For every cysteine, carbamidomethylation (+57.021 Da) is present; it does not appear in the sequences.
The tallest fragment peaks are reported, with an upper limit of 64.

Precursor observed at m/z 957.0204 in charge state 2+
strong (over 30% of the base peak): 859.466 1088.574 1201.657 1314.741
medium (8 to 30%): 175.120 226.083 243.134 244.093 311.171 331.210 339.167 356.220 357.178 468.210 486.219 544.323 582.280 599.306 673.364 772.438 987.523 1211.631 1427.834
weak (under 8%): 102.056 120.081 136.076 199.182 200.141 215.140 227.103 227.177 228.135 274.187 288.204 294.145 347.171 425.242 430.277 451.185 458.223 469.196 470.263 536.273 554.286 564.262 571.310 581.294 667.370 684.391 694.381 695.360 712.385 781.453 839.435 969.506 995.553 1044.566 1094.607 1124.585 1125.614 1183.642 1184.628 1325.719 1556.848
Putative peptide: ENLELILTQSVENVGVR (0.99)
Chemical formula: C82H141N23O29; Calculated mass: 1912.0266 Da; Share of listed intensity explained: 87%; Backbone bonds with an ion: 15 of 16; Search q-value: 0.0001
Ions assigned: 1201.657 [y11], 1088.574 [y10], 1314.741 [y12], 859.466 [y8], 987.523 [y9], 244.093 [b2], 1427.834 [y13], 357.178 [b3], 243.134 [LE internal], 599.306 [b5], 339.167 [b3-H2O], 486.219 [b4], 175.120 [y1], 468.210 [b4-H2O], 544.323 [y5], 331.210 [y3], 673.364 [y6], 226.083 [b2-H2O], 356.220 [LEL internal], 772.438 [y7], 582.280 [b5-NH3], 470.263 [NLEL internal], 469.196 [b4-NH3], 581.294 [b5-H2O], 712.385 [b6], 228.135 [NL internal], 695.360 [b6-NH3], 215.140 [LT internal], 571.310 [a5], 430.277 [y4], 969.506 [y9-H2O], 1184.628 [y11-NH3], 200.141 [NL-CO internal], 227.177 [LI internal], 1183.642 [y11-H2O], 102.056 [a1], 694.381 [b6-H2O], 458.223 [a4], 1124.585 [b10-NH3], 684.391 [a6], 199.182 [LI-CO internal], 274.187 [y2], 536.273 [y10-NH3++]

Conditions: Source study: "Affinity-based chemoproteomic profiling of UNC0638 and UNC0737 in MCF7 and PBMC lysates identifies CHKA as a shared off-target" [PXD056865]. The sample is from Homo sapiens. Digestion protease: trypsin. The data come from Q Exactive. Charge deconvolution was applied to those fragments whose charge was readable.